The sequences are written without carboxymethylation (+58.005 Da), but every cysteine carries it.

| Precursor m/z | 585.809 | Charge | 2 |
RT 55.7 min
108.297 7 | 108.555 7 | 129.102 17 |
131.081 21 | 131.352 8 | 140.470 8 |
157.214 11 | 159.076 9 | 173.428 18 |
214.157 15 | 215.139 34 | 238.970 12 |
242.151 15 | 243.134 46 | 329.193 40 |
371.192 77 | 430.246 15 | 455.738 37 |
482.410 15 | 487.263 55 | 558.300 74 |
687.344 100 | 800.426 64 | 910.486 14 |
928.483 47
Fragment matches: 131.081 = internal GT-CO; 159.076 = internal GT; 214.157 = internal QI-CO; 215.139 = a2; 242.151 = internal QI; 243.134 = b2; 329.193 = y3; 371.192 = b3; 430.246 = y4; 455.738 = y9-H2O++; 487.263 = y5; 558.300 = y6; 687.344 = y7; 800.426 = y8; 928.483 = y9
Peptide call: IEQIEAGTPGR, probability 0.99
PTMs: none
Chemical formula: C49H83N15O18
Explained intensity: 85%
Bonds covered: 7 of 10
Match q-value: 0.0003
Taxon: Mus musculus

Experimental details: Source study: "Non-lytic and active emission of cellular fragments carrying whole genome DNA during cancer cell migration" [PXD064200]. This one is from Mus musculus. For digestion, trypsin was used. Tandem mass spectra were obtained on Orbitrap Fusion.